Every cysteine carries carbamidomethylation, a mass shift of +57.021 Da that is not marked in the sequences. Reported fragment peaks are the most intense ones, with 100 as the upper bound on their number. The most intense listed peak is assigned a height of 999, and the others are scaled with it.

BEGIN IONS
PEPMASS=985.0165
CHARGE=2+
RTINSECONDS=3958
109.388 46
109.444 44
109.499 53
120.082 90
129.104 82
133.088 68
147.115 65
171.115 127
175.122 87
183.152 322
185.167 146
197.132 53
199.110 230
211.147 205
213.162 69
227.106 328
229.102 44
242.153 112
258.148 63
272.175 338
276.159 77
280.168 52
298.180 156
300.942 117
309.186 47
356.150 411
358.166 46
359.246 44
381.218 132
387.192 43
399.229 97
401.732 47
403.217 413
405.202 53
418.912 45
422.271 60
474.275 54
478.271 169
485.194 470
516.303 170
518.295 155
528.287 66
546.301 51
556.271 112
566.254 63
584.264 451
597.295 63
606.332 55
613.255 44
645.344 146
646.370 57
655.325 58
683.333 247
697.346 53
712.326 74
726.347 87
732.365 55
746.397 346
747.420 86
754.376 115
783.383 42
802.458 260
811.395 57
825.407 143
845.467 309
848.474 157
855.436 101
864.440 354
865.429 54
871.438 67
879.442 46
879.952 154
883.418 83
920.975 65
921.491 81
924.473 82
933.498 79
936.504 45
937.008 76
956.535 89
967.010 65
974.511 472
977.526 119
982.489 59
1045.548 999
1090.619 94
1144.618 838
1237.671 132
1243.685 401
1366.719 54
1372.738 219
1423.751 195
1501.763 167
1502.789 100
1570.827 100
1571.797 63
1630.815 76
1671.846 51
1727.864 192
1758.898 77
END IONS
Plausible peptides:
1. GALPEEEVVAEVTEIMPR (confidence 0.99)
Elemental formula: C85H141N21O30S
Error: +15.8 ppm
Intensity explained: 63%
Bond coverage: 16 of 17
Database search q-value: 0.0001
Order not fixed by the main ion series: G1-A2
Fragment annotation:
171.115: internal VA
175.122: y1
183.152: internal LP-CO
199.110: internal PE-CO
211.147: internal LP
227.106: internal PE
229.102: internal MP
242.153: b3
272.175: y2
356.150: internal PEE
358.166: internal EEV
399.229: internal EVVA
403.217: y3
485.194: internal PEEE
516.303: y4
584.264: internal PEEEV
597.295: b6
645.344: y5
683.333: internal PEEEVV
726.347: b7
746.397: y6
825.407: b8
845.467: y7
855.436: y15-H2O++
864.440: y15++
920.975: y16++
924.473: b9
974.511: y8
1045.548: y9
1144.618: y10
1243.685: y11
1372.738: y12
1501.763: y13
1630.815: y14
1727.864: y15

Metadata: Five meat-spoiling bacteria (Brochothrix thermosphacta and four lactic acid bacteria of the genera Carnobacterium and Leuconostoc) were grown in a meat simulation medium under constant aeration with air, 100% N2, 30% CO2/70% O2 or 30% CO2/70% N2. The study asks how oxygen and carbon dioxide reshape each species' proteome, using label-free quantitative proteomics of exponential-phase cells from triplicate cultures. The enzyme used for digestion was trypsin. Fragmentation: HCD; instrument: Q Exactive HF-X.